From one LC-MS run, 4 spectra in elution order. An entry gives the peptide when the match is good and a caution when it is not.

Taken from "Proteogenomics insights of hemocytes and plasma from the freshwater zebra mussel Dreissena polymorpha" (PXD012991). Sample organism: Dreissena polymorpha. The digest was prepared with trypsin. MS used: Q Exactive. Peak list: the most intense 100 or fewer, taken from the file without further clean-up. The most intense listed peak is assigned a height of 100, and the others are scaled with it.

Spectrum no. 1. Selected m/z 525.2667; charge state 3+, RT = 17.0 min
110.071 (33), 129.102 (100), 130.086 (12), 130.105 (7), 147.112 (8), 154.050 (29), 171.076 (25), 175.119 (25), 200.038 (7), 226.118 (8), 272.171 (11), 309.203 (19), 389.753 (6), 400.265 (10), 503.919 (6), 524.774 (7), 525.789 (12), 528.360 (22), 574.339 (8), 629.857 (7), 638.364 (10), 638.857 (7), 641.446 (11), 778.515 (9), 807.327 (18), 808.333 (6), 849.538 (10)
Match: SM(ox)EDM(ox)VAHLKKPR (99%)
Peak identities:
- 110.07: imm(H)
- 175.12: y1+
- 171.08: b2-CH4SO+
- 528.36: y4+
- 272.17: y2+
- 641.45: y5+
- 400.27: y3+
- 849.54: y7+
- 389.75: y6++

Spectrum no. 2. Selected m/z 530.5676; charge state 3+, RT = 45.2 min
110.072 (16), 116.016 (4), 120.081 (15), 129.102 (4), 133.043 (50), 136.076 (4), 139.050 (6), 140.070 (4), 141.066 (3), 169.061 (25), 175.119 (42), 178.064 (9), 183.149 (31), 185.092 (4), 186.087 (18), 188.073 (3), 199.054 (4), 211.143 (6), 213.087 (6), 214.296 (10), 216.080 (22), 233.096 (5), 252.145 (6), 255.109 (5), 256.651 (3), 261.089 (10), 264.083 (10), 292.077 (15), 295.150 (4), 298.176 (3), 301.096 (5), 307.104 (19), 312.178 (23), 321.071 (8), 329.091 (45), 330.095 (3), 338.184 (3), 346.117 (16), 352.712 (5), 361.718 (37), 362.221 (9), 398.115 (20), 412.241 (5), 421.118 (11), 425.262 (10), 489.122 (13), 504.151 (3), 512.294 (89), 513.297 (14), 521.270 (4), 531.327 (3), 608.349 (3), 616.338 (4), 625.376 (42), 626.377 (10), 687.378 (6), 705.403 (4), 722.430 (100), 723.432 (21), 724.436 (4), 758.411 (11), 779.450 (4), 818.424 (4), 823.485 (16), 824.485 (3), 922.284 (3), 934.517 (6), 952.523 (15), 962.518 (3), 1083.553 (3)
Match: no confident match

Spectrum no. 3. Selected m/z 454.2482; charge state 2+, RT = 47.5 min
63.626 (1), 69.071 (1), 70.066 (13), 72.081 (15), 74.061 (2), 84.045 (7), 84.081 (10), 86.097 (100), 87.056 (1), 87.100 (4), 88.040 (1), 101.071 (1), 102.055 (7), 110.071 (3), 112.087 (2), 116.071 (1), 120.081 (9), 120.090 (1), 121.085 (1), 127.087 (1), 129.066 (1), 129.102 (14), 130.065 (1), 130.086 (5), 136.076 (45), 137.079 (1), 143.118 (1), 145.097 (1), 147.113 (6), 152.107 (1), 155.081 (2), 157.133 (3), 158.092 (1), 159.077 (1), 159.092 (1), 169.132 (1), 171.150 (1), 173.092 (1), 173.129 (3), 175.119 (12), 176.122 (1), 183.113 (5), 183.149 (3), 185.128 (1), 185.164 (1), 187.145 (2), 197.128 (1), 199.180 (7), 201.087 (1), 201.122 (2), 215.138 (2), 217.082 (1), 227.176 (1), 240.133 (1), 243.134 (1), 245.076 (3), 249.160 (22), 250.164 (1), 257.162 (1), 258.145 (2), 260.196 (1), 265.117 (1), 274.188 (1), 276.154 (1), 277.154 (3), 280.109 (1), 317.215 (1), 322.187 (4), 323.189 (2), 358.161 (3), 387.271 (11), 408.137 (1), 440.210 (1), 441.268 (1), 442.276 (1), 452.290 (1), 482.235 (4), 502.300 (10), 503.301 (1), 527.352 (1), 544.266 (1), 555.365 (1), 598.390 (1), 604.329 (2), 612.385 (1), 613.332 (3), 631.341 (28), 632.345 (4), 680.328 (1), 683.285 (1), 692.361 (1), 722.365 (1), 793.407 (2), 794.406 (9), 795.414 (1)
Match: YLEGQGIK (45%)
Peak identities:
- 86.10: imm(L/I)
- 136.08: imm(Y)
- 631.34: y6+
- 249.16: a2+
- 129.10: y1-H2O+
- 84.08: imm(K-NH3)
- 502.30: y5+
- 102.06: imm(E)
- 84.05: imm(E-H2O)
- 147.11: y1+
- 130.09: y1-NH3+
- 87.10: imm(L/I) 13C
- 632.35: y6+ 13C
- 277.15: b2+
- 613.33: y6-H2O+
- 215.14: internal LE-CO
- 260.20: y2+
- 101.07: imm(Q)
- 250.16: a2+ 13C
- 137.08: imm(Y) 13C
- 317.22: y3+
- 243.13: internal LE
- 503.30: y5+ 13C

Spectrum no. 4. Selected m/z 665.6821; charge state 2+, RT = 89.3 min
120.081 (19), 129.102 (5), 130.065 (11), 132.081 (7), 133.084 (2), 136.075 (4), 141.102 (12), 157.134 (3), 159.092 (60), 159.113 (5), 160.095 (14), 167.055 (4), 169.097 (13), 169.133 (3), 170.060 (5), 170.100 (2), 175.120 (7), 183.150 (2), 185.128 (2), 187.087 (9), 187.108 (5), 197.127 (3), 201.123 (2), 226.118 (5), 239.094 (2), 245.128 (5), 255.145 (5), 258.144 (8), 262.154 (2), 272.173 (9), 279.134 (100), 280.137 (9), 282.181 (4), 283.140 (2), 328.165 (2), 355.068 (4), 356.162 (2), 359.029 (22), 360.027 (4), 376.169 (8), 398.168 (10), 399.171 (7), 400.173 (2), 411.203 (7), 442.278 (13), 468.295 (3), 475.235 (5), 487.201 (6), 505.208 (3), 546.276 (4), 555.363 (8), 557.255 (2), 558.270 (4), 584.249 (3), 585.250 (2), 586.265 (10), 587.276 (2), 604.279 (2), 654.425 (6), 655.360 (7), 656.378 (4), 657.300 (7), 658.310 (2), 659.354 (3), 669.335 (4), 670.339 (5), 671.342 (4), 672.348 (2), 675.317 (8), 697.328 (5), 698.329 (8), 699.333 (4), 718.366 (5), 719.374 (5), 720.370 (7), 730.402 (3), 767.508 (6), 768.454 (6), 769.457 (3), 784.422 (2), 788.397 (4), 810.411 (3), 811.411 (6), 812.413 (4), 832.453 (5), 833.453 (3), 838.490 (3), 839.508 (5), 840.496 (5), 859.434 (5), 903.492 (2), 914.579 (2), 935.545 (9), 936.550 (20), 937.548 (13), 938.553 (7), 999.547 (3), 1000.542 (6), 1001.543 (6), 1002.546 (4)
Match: no confident match